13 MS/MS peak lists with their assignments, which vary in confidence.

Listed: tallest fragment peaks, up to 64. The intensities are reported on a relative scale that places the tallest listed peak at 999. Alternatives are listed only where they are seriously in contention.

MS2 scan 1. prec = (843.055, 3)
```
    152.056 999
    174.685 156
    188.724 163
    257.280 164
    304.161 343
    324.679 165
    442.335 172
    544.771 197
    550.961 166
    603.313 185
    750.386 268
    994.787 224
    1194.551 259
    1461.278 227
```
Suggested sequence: NNNWVTPFQTMC(cam)ANVFALDER
Posterior probability: 60%
Fragment annotation: [(304.16, "y2"), (603.31, "y5"), (750.39, "y6"), (1194.55, "y10")]

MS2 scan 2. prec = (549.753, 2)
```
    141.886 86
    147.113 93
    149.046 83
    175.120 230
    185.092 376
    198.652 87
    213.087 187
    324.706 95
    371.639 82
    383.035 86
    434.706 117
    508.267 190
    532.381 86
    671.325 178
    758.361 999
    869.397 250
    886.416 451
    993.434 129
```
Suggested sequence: DPQSYFWR
Posterior probability: 99%
Protein: DRIM domain-containing protein (utp-20, Q19545)
Protein positions: 1374-1381
Fragment annotation: [(175.12, "y1"), (185.09, "a2"), (213.09, "b2"), (434.71, "y6-H2O++"), (508.27, "y3"), (671.33, "y4"), (758.36, "y5"), (869.40, "y6-NH3"), (886.42, "y6")]

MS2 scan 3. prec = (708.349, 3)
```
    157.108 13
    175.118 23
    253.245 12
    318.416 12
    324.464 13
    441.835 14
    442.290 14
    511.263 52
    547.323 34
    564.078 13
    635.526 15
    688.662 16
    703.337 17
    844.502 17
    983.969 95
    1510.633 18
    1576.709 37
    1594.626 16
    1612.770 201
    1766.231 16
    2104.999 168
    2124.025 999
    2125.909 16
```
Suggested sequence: RPAADNRPMTYSTDVSVSR
Posterior probability: 60%
Fragment annotation: [(157.11, "y1-H2O"), (175.12, "y1"), (511.26, "b5"), (547.32, "y5"), (983.97, "y18++"), (1576.71, "b14"), (1612.77, "y14")]

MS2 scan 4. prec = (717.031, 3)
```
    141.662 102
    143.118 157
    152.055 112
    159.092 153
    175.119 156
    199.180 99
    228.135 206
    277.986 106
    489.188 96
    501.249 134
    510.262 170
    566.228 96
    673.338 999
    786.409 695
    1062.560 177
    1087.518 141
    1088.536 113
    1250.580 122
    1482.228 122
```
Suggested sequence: MLEDRGNTAVYLLYAYTR
Posterior probability: 90%
Protein: Probable arginine--tRNA ligase, cytoplasmic (rars-1, Q19825)
Protein positions: 577-594
Fragment annotation: [(175.12, "y1"), (510.26, "y4"), (786.41, "y6"), (1062.56, "y8"), (1087.52, "b10"), (1250.58, "b11")]

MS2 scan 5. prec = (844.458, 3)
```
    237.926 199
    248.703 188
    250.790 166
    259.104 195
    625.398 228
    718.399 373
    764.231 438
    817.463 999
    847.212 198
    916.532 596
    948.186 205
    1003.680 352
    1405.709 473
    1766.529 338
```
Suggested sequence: LRELLTGFSSEDGPIVVTIDEIK
Posterior probability: 60%
Fragment annotation: [(625.40, "b5"), (718.40, "y6"), (817.46, "y7"), (916.53, "y8"), (1405.71, "b13")]

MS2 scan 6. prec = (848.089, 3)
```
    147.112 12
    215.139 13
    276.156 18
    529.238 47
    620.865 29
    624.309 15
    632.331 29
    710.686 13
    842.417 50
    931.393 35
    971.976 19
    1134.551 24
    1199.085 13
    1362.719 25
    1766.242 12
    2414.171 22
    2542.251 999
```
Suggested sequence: REGADWTDQQDLELRKPVEEK
Posterior probability: 90%
Protein: Probable methylcrotonoyl-CoA carboxylase beta chain, mitochondrial (mccc-2, P34385)
Protein positions: 537-557
Fragment annotation: [(147.11, "y1"), (276.16, "y2"), (529.24, "b5"), (620.87, "y10++"), (842.42, "precursor-NH3+++"), (931.39, "b8"), (2542.25, "precursor")]

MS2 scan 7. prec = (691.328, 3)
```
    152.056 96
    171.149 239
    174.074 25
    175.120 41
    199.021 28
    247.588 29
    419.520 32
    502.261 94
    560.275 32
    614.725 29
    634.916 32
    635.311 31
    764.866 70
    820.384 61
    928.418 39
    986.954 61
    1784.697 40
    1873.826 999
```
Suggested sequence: VVGC(cam)QPTREDEGIEPETR
Posterior probability: 90%
Protein: Uncharacterized protein (CELE_F16C3.4, G5EDK2)
Protein positions: 57-74
Fragment annotation: [(171.15, "a2"), (175.12, "y1"), (502.26, "y4"), (764.87, "y13++"), (820.38, "y14-NH3++"), (928.42, "y16-H2O++"), (986.95, "y17++"), (1873.83, "y16")]

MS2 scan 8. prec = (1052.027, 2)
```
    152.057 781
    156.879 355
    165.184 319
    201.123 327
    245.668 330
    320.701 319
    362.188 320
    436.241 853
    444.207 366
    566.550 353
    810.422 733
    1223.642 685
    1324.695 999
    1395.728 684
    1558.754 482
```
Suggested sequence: VTADGTYATQTALSSTVTTSK
Posterior probability: 90%
Protein: Coatomer subunit beta (copb-1, Q9TYL9)
Protein positions: 515-535
Fragment annotation: [(201.12, "b2"), (436.24, "y4"), (444.21, "b5"), (810.42, "y8"), (1223.64, "y12"), (1324.70, "y13"), (1395.73, "y14")]

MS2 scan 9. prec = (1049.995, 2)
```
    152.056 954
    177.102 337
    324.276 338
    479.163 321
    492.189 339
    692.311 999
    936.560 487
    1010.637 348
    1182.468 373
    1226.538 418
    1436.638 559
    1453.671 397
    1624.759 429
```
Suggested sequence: GFGVDGLQVEELYSLDDDK
Posterior probability: 60%
Fragment annotation: [(177.10, "a2"), (492.19, "y4"), (692.31, "y6"), (1226.54, "y10"), (1436.64, "y12-NH3"), (1453.67, "y12")]

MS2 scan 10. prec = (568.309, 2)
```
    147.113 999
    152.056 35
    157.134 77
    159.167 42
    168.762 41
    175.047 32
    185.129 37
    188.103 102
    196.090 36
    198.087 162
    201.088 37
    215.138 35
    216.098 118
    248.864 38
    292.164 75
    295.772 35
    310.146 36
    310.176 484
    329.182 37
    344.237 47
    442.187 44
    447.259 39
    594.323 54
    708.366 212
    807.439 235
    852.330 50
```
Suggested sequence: NTIVNFAQTK
Posterior probability: 99%
Protein: Probable replication factor C subunit 5 (F44B9.8, P34429)
Protein positions: 112-121
Fragment annotation: [(147.11, "y1"), (188.10, "a2"), (198.09, "b2-H2O"), (215.14, "internal TI"), (216.10, "b2"), (329.18, "b3"), (447.26, "y4"), (594.32, "y5"), (708.37, "y6"), (807.44, "y7")]

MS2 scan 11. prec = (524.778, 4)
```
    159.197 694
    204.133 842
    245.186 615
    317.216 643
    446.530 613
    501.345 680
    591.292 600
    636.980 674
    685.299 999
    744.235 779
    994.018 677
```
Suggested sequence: FNQGRQEDAHDALLAILGK
Posterior probability: 60%
Fragment annotation: [(204.13, "y2"), (317.22, "y3"), (501.35, "y5"), (685.30, "b12++")]

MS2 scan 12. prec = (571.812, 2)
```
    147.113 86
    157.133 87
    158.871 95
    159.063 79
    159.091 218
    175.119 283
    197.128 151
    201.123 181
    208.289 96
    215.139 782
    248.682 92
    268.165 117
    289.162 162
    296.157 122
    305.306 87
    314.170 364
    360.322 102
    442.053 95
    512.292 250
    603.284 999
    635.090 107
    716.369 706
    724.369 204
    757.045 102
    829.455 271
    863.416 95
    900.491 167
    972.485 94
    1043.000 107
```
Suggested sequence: ELALINAENR
Posterior probability: 99%
Protein: RNA-binding protein RO60 (rop-1, Q27274)
Protein positions: 123-132
Fragment annotation: [(175.12, "y1"), (215.14, "a2"), (289.16, "y2"), (314.17, "b3"), (603.28, "y5"), (716.37, "y6"), (829.46, "y7"), (900.49, "y8")]

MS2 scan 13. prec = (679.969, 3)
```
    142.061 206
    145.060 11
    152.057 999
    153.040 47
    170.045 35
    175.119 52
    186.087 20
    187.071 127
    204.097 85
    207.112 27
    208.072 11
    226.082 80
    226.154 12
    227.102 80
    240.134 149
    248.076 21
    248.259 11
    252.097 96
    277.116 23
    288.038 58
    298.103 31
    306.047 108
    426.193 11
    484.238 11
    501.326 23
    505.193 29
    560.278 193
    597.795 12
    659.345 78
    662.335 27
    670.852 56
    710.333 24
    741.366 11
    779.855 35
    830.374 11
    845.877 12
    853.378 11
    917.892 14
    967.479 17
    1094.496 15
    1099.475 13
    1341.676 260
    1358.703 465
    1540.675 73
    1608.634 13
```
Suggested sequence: EKPKEEPEPEYDSFENA
Posterior probability: 90%
Protein: Nucleic acid-binding, OB-fold protein (CELE_D1007.8, Q9TXQ8)
Protein positions: 243-259
Fragment annotation: [(186.09, "y2-H2O"), (187.07, "y2-NH3"), (204.10, "y2"), (240.13, "b2-H2O"), (484.24, "b8++"), (741.37, "b6"), (779.86, "b13++"), (853.38, "b14++"), (917.89, "b15++"), (967.48, "b8"), (1540.68, "b13-H2O")]

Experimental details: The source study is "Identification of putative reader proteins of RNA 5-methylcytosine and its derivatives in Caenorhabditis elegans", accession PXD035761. organism=Caenorhabditis elegans. RNA pulldown study to find proteins that read 5-methylcytosine (m5C) and its oxidised derivatives (hm5C, hm5Cm, f5C) in C. elegans. Biotinylated RNA baits carrying modified cytosines in single-strand, double-strand and loop contexts were incubated with whole-worm lysates from gravid adults, with beads-only and unmodified-C baits as controls, in biological triplicate. Whole-worm lysate pulldown with biotinylated modified RNA baits; TCEP reduction, iodoacetamide alkylation, Lys-C/trypsin digestion, C18 desalting; nano RP-LC (50 cm EASY-Spray C18, 4 h gradient) on Q Exactive, DDA top-15 HCD; MaxQuant, iBAQ. The peptides come from proteins digested with trypsin. Instrument = Q Exactive. Peaks come from MaxQuant's processed lists, in which most multiply charged fragments are given as 1+.